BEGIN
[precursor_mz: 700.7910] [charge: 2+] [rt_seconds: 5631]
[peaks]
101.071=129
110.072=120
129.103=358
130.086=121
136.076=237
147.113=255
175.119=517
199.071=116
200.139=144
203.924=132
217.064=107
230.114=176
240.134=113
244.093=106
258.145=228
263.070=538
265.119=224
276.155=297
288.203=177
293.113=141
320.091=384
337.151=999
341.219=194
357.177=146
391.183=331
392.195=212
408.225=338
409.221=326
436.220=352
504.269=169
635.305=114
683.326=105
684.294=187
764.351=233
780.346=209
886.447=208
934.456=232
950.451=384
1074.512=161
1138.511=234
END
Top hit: M[Oxidation]DGM[Oxidation]GIEMIDEK
Est. probability: 80%
Runners-up: M[Oxidation]DGMGIEM[Oxidation]IDEK - 20%
The fragments leave the site open.
Species: Homo sapiens; Measured neutral mass: 1399.567 Da
Fragment ions, assuming the first: 147.113 (y1 +K) | 276.155 (y2 +E) | 391.183 (y3 +D) | 504.269 (y4 +I) | 635.305 (y5 +M) | 764.351 (y6 +E) | 934.456 (y8 +GI) | 1138.511 (y10 +GM[Oxidation]) | 263.070 (b2 +M[Oxidation]D) | 320.091 (b3 +G) | 129.103 (y1-H2O) | 130.086 (y1-NH3) | 258.145 (y2-H2O) | 1074.512 (y10-CH4SO) | 199.071 (b2-CH4SO)

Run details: The sample is from Homo sapiens. Sample conditions: run type: pooled QC; method: Q Exactive HF-X, label-free data-dependent acquisition, unfractionated. Peptides were produced with trypsin as the protease. The fragments were produced by HCD.